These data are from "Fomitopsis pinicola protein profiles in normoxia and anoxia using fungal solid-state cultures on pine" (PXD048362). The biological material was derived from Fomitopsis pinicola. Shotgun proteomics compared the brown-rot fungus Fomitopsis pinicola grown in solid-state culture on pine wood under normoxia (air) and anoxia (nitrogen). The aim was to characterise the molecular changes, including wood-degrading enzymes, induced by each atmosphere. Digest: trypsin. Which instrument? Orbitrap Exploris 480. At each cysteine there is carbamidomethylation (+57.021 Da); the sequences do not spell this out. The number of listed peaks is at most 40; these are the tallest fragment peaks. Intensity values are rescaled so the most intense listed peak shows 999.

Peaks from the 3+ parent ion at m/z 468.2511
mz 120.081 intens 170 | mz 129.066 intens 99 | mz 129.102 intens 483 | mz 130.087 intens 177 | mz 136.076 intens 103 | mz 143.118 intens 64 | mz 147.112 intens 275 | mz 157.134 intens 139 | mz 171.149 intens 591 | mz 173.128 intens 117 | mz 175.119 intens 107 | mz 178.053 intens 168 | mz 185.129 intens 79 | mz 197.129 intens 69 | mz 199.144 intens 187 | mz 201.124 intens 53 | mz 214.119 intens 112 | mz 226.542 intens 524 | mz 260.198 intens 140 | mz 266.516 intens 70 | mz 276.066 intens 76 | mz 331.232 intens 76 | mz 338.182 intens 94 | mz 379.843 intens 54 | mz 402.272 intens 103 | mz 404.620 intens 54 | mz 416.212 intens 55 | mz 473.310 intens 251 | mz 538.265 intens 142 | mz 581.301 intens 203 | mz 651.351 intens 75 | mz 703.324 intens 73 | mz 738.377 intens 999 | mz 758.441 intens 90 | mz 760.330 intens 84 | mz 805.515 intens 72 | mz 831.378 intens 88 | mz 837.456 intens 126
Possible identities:
  GAICDKDAVAAALK	confident
Chemical formula: C59H103N17O20S
Calculated monoisotopic mass: 1401.7286 Da
Mass error: +2.0 ppm
Matched intensity: 32%
Bonds covered: 9 of 13
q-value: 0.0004
Marked peaks: {"129.10": "y1-H2O", "147.11": "y1", "473.31": "y5", "581.30": "y11 2+", "130.09": "y1-NH3", "260.20": "y2", "214.12": "internal AAA", "402.27": "y4", "129.07": "b2", "758.44": "y8", "760.33": "b7", "331.23": "y3"}